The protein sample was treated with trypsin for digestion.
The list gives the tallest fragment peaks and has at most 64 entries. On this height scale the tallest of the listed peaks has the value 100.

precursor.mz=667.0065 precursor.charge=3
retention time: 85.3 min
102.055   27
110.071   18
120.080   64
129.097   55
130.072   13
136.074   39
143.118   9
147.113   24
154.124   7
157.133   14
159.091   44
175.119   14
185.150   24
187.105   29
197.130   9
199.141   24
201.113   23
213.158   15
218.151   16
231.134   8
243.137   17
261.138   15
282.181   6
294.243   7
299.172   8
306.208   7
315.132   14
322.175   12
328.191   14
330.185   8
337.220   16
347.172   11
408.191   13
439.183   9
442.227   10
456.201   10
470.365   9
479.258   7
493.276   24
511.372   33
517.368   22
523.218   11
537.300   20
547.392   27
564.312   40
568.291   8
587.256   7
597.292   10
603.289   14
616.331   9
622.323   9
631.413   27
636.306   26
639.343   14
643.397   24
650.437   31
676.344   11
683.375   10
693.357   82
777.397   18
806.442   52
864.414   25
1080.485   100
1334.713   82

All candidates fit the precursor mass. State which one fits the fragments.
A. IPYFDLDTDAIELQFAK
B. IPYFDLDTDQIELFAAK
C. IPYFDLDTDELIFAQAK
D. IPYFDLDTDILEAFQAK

D, peptide IPYFDLDTDILEAFQAK. The b and y ions that match come to 6 for A, 5 for B, 6 for C and 9 for D.

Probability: 0.99
Fragment assignments: immonium E (102.055), immonium F (120.080), immonium Y (136.074), y_1 (147.113), y_2 (218.151), internal AFQ (347.172), internal PYF (408.191), y_4 (493.276), internal PYFD (523.218), y_5 (564.312), b_5 (636.306), y_6 (693.357), y_7 (806.442), b_7 (864.414), b_9 (1080.485)